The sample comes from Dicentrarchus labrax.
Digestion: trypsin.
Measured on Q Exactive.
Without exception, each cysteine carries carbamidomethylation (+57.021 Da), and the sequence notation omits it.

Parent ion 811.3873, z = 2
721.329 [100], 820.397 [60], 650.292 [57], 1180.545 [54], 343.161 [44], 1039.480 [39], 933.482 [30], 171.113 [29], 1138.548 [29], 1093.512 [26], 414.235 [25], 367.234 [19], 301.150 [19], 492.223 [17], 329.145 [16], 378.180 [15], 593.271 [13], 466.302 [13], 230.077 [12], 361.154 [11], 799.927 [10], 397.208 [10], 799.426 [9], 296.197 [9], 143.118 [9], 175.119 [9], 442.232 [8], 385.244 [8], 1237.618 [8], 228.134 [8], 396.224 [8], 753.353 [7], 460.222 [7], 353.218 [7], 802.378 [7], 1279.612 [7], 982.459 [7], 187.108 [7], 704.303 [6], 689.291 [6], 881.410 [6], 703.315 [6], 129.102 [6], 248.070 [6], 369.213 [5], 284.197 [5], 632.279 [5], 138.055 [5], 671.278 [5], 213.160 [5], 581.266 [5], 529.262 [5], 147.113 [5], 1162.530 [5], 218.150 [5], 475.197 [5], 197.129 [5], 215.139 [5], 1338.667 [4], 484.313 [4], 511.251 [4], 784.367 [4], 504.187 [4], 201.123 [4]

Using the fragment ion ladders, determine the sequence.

Taking the precursor at m/z 811.3873 with its charge of 2+, we get a neutral mass of 1620.760 Da.

Series: y; read from: C-terminus; start: water plus a proton (19.018):
y1 147.113: +128.095 = K
y2 218.150: +71.037 = A
y3 378.180: +160.030 = C(+57.02)
y4 492.223: +114.043 = N
y5 593.271: +101.048 = T
y6 650.292: +57.021 = G
y7 721.329: +71.037 = A
y8 820.397: +99.068 = V
y9 933.482: +113.085 = L/I
y10 1093.512: +160.030 = C(+57.02)
y11 1180.545: +87.033 = S
y12 1279.612: +99.067 = V
The gap from the last y ion to the whole peptide (MH+) is 342.16, which corresponds to a gap of unknown composition

b ions, from the N-terminus, starting at a proton (1.007):
b2 171.113: +170.106 = a gap, perhaps A + V, or G + L/I
b3 228.134: +57.021 = G
b4 343.161: +115.027 = D
b5 442.232: +99.071 = V
b6 529.262: +87.030 = S
b7 689.291: +160.029 = C(+57.02)
b8 802.378: +113.087 = L/I

That gives [gap 170.106]GDVSCLVAGTNCAK; these steps do not settle the rest. Any L could be I.

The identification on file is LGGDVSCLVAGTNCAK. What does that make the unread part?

The gap of 170.106 is LG, calculated 170.106.
The whole peptide comes to 1620.760 Da, against 1620.760 measured.

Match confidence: 0.99
Ions assigned: 721.329: y7; 820.397: y8; 650.292: y6; 1180.545: y11; 343.161: b4; 933.482: y9; 171.113: b2; 1093.512: y10; 414.235: a5; 492.223: y4; 329.145: internal GGDV; 378.180: y3; 593.271: y5; 230.077: internal GGD; 361.154: y3-NH3; 143.118: a2; 442.232: b5; 228.134: b3; 460.222: internal VSCL; 802.378: b8; 1279.612: y12; 187.108: internal VS; 704.303: y7-NH3; 689.291: b7; 703.315: y7-H2O; 129.102: y1-H2O; 248.070: internal SC; 632.279: y6-H2O; 671.278: b7-H2O; 213.160: internal LV; 529.262: b6; 147.113: y1; 1162.530: y11-H2O; 218.150: y2; 475.197: y4-NH3; 511.251: b6-H2O; 784.367: b8-H2O; 201.123: y2-NH3
Further peaks fit a co-eluting peptide: AVLTVVGTQTAYQDR [z=2] - 175.119: y1; 284.197: b3; 385.244: b4; 484.313: b5; 581.266: y4; 753.353: y6; 881.410: y7; 982.459: y8; 1039.480: y9; 1138.548: y10; 1237.618: y11; 1338.667: y12